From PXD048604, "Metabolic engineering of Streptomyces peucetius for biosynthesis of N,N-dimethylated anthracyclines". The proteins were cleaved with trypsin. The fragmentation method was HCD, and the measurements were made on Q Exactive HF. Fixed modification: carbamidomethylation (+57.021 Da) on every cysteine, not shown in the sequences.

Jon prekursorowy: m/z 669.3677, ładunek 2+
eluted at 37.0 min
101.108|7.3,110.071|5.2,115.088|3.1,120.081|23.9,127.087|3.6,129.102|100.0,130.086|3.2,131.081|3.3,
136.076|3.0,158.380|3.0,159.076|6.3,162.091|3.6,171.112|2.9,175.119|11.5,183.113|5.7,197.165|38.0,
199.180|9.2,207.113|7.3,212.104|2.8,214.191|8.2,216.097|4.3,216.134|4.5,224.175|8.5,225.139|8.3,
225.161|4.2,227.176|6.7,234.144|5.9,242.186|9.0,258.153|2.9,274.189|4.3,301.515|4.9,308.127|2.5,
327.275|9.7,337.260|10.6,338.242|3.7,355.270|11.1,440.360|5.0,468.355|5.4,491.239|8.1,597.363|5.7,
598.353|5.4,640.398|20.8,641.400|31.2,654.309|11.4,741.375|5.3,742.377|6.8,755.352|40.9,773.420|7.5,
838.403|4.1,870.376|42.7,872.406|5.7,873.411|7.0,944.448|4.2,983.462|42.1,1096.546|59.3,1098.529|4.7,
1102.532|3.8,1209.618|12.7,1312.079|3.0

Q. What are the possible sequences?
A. KIIIDTYGGMAR (99%)

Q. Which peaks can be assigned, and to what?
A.
- 101.108: a1
- 136.076: imm(Y)
- 175.119: y1
- 199.180: int II-CO
- 214.191: a2
- 224.175: b2-H2O
- 225.161: b2-NH3
- 227.176: int II
- 242.186: b2
- 327.275: a3
- 337.260: b3-H2O
- 338.242: b3-NH3
- 355.270: b3
- 440.360: a4
- 468.355: b4
- 491.239: y5
- 654.309: y6
- 755.352: y7
- 870.376: y8
- 983.462: y9
- 1096.546: y10

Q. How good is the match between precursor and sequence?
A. The expected m/z is 669.3659, making the error +2.6 ppm.